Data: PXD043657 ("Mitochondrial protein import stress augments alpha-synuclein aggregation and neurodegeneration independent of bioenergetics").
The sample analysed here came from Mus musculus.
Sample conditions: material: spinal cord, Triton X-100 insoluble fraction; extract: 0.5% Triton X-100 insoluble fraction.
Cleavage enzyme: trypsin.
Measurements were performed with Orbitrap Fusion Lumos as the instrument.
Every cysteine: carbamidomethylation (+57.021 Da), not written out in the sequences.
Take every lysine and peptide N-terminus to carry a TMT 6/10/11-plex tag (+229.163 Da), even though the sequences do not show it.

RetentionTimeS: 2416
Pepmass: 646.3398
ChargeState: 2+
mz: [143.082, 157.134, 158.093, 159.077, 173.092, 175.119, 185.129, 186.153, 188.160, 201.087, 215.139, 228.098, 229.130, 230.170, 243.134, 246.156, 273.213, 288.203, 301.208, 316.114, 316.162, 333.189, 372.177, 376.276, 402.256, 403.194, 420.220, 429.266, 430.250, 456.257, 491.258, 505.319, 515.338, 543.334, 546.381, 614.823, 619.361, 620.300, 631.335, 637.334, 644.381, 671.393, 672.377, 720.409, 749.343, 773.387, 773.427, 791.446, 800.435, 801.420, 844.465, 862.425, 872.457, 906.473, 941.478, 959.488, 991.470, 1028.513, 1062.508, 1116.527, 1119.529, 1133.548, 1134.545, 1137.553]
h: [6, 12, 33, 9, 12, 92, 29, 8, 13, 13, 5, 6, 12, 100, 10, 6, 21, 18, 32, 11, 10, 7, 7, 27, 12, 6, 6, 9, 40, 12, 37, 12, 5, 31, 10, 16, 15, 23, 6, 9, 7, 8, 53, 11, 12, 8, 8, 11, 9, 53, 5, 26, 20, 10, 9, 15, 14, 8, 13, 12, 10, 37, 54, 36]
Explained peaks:
158.09: y1-NH3
159.08: internal-AS
173.09: internal-EA-CO
175.12: y1
201.09: internal-EA
215.14: internal-Q[Deamidated]L-CO
229.13: y2-NH3
230.17: cleaved tag
243.13: internal-Q[Deamidated]L
246.16: y2
273.21: a1
301.21: b1
316.16: y3-NH3
333.19: y3
372.18: internal-Q[Deamidated]LE
402.26: a2
403.19: y4-NH3
420.22: y4
430.25: b2
491.26: y5
515.34: a3
543.33: b3
620.30: y6
637.33: p-H2O++
644.38: a4
672.38: b4
749.34: y7
773.43: a5
801.42: b5
844.47: a6
862.43: y8
872.46: b6
941.48: b7-H2O
959.49: b7
991.47: y9
1028.51: b8-H2O
Top candidate: AQ[Deamidated]LEEASSAR
Match confidence: almost certain, 99%
Not ruled out: n/a
Mods: deamidation on Q2
Mass error: +2.5 ppm
Bond coverage: 9 of 9
Neutral mass: 1290.665 Da
Order taken from the database: none